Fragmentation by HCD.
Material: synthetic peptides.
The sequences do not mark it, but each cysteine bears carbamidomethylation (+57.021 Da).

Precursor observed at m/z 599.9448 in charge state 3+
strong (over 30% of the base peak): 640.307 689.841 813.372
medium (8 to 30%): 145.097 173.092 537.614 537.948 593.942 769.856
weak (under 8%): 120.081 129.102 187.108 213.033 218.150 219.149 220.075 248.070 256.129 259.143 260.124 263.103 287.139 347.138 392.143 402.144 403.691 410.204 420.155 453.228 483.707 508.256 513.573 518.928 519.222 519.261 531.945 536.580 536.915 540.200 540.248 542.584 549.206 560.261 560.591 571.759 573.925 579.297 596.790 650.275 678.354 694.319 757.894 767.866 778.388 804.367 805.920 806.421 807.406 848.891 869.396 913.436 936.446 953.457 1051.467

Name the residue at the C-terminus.
The residue is arginine (R).

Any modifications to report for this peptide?
No, there is none to report.

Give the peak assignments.
650.28 y5+, 403.69 y6++ +R, 483.71 y7++ +C, 540.25 y8++ +L, 596.79 y9++ +L, 640.31 y10++ +S, 689.84 y11++ +V, 769.86 y12++ +C, 513.57 y12+++, 813.37 y13++ +S, 542.58 y13+++, 848.89 y14++ +A, 173.09 b2+ +TA, 260.12 b3+ +S, 420.16 b4+ +C, 519.22 b5+ +V, 804.37 y13-H2O++, 402.14 b4-H2O+, 145.10 a2+, 593.94 prec-H2O+++, 187.11 VS internal, 220.08 SC-CO internal, 248.07 SC internal, 347.14 SCV internal

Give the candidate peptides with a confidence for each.
TASCVSLLCRPMCSR (high)